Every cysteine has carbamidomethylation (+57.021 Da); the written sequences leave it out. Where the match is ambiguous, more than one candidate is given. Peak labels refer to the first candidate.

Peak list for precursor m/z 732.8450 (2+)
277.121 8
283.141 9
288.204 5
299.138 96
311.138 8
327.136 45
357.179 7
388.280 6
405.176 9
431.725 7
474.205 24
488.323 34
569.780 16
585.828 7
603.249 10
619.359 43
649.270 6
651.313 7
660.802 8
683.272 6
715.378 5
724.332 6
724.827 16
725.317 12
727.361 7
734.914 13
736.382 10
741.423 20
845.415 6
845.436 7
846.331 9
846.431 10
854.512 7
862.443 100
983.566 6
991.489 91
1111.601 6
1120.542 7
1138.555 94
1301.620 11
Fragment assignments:
* 862.44 = y7
* 299.14 = a2
* 1138.56 = y9
* 991.49 = y8
* 327.14 = b2
* 619.36 = y5
* 488.32 = y4
* 474.21 = b3
* 569.78 = y9 2+
* 1301.62 = y10
* 603.25 = b4
* 846.33 = b6
* 405.18 = internal FEQ
* 311.14 = internal YF
* 277.12 = internal FE
* 651.31 = y10 2+
* 1120.54 = y9-H2O
* 431.73 = y7 2+
* 724.33 = parent-NH3 2+
* 845.42 = y7-NH3
* 288.20 = y2
Peptide call: YYFEQDMTVIR
Chance of being right: 0.99
Mods: none
Chemical formula: C67H97N15O20S
Calculated monoisotopic mass: 1463.6755 Da
Bond coverage: 7 of 10
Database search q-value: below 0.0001
Order not shown by the fragments: Q5-D6, T8-V9, I10-R11

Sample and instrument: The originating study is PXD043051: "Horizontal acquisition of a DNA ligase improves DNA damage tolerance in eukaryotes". Sample source (organism): Adineta vaga. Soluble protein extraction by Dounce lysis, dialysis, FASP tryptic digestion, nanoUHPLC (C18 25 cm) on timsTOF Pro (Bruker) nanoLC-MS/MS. The sample: material: whole animal soluble protein extract. Enzyme: trypsin. MS/MS acquired on timsTOF Pro.